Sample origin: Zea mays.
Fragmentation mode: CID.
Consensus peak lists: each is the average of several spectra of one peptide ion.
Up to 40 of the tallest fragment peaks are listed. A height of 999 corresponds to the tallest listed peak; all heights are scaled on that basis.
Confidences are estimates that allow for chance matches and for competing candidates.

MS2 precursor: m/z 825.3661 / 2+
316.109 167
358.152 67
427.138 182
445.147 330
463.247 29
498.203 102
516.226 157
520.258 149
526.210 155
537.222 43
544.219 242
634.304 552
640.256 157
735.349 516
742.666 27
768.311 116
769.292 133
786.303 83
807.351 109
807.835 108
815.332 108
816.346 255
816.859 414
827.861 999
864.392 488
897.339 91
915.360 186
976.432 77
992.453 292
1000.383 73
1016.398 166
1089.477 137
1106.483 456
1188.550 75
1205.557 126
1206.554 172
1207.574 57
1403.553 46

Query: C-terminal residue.
It is lysine (K).

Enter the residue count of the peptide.
17 amino acid residues.

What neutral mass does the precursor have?
The neutral mass is 1648.718 Da, from (m/z − 1.00728) × 2.

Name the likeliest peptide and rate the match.
EGEEVNQETGGGSGATK
Estimated probability: 99%
Other contenders: -

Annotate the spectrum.
463.247: y5
520.258: y6
634.304: y8
735.349: y9
864.392: y10
992.453: y11
1106.483: y12
1205.557: y13
316.109: b3
445.147: b4
544.219: b5
786.303: b7
915.360: b8
1016.398: b9
1089.477: y12-17
1188.550: y13-17
427.138: b4-18
526.210: b5-18
640.256: b6-18
768.311: b7-18
769.292: b7-17
897.339: b8-18
516.226: a5
816.346: prec-18(2+)
816.859: prec-17(2+)
358.152: internal EEV
1206.554: y13 13C
1207.574: y13 13C2

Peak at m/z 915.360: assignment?
m/z 915.360 corresponds to b8, i.e. the first 8 residues (EGEEVNQE), charge 1+.

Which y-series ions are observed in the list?
y5, y6, y8, y9, y10, y11, y12 and y13.

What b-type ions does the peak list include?
b3, b4, b5, b7, b8 and b9.